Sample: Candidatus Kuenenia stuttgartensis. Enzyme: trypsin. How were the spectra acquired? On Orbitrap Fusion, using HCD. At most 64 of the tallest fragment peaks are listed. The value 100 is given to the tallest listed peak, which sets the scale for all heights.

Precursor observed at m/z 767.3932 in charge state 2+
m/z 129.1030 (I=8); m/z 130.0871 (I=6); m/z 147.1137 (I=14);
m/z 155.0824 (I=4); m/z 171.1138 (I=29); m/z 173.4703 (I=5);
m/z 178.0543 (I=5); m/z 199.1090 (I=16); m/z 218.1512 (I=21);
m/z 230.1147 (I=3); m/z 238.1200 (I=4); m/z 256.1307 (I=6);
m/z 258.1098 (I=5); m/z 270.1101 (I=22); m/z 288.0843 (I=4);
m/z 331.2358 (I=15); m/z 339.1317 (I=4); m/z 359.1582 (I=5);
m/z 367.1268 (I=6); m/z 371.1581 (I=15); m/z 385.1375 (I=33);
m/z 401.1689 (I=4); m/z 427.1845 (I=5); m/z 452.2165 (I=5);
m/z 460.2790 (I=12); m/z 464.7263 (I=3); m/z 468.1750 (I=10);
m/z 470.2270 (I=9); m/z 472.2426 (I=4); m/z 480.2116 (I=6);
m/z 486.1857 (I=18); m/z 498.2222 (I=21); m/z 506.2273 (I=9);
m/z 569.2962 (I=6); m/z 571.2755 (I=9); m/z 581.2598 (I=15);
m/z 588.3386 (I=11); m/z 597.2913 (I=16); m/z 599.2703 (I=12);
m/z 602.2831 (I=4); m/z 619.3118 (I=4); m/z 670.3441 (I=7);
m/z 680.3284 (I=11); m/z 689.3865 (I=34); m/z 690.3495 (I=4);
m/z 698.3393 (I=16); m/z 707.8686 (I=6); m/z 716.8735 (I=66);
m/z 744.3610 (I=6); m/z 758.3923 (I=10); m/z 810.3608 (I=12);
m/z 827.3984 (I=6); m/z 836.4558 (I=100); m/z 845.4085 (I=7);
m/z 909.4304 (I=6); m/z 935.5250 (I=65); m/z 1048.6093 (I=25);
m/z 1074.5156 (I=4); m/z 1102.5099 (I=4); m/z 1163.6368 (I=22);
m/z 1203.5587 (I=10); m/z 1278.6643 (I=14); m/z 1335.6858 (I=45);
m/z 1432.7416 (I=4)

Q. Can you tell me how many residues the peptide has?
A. 14 residues in total.

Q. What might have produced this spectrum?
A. TPGDDLVFTQELAK (very strong)

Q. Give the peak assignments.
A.
- y(1)-H2O, 129.1030
- y(1)-NH3, 130.0871
- y(1), 147.1137
- int PG, 155.0824
- a(2), 171.1138
- b(2), 199.1090
- y(2), 218.1512
- int TQ, 230.1147
- b(3)-H2O, 238.1200
- b(3), 256.1307
- int QE, 258.1098
- int PGD, 270.1101
- int GDD, 288.0843
- y(3), 331.2358
- int TQE, 359.1582
- b(4), 371.1581
- int PGDD, 385.1375
- int GDDL, 401.1689
- y(4), 460.2790
- b(5)-H2O, 468.1750
- int TQEL, 472.2426
- b(5), 486.1857
- int PGDDL, 498.2222
- int FTQE, 506.2273
- a(6), 571.2755
- b(6)-H2O, 581.2598
- y(5), 588.3386
- int PGDDLV, 597.2913
- b(6), 599.2703
- a(7), 670.3441
- b(7)-H2O, 680.3284
- y(6), 689.3865
- b(7), 698.3393
- y(13)-H2O++, 707.8686
- y(13)++, 716.8735
- precursor-H2O++, 758.3923
- b(8)-H2O, 827.3984
- y(7), 836.4558
- b(8), 845.4085
- y(8), 935.5250
- y(9), 1048.6093
- b(10), 1074.5156
- y(10), 1163.6368
- b(11), 1203.5587
- y(11), 1278.6643
- y(12), 1335.6858
- y(13), 1432.7416

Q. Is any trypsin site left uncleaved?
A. The peptide contains none.